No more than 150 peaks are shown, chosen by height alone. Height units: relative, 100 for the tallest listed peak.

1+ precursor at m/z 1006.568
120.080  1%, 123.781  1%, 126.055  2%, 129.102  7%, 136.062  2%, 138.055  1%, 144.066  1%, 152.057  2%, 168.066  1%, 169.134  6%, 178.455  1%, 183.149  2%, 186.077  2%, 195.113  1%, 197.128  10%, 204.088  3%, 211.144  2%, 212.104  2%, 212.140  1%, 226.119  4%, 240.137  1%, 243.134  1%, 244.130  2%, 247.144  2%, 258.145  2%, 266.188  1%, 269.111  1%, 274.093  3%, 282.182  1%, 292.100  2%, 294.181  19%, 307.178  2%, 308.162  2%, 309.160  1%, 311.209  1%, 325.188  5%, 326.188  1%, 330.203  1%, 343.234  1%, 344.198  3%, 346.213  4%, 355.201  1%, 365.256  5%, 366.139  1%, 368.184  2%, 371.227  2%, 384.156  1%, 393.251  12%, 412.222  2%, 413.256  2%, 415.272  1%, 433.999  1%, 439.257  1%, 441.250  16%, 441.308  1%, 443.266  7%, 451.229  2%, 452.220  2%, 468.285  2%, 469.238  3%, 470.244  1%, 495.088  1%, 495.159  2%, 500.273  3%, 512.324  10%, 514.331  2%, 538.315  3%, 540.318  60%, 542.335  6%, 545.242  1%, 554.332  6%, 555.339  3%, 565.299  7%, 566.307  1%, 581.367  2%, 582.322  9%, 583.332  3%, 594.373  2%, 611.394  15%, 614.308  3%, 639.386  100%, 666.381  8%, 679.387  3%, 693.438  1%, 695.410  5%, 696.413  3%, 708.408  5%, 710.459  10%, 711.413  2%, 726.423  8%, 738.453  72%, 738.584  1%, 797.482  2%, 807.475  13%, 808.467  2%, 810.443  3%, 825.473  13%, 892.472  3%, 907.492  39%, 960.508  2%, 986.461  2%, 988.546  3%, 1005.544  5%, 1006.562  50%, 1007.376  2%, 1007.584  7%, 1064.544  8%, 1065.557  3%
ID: VPPVFVVSY [likely]; or VPPVFVSVY [long shot]
The fragments do not clearly separate these candidates.
Labelled peaks under the best match: {"120.08": "immonium F", "169.13": "a2", "195.11": "int(PP)", "197.13": "b2", "247.14": "int(VF)", "266.19": "a3", "269.11": "y2", "294.18": "b3", "344.20": "int(PVF)", "346.21": "int(VFV)", "365.26": "a4", "368.18": "y3", "393.25": "b4", "441.25": "int(PPVF)", "443.27": "int(PVFV)", "512.32": "a5", "540.32": "b5", "542.34": "int(PVFVV)", "611.39": "a6", "614.31": "y5", "639.39": "b6", "710.46": "a7", "738.45": "b7", "807.48": "b8-H2O", "810.44": "y7", "825.47": "b8", "907.49": "y8", "988.55": "precursor-H2O", "1006.56": "precursor"}

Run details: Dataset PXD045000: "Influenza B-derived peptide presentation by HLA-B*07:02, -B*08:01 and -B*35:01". The material is from Homo sapiens. Note that the peptides were measured with no protease digestion. Which instrument? Q Exactive.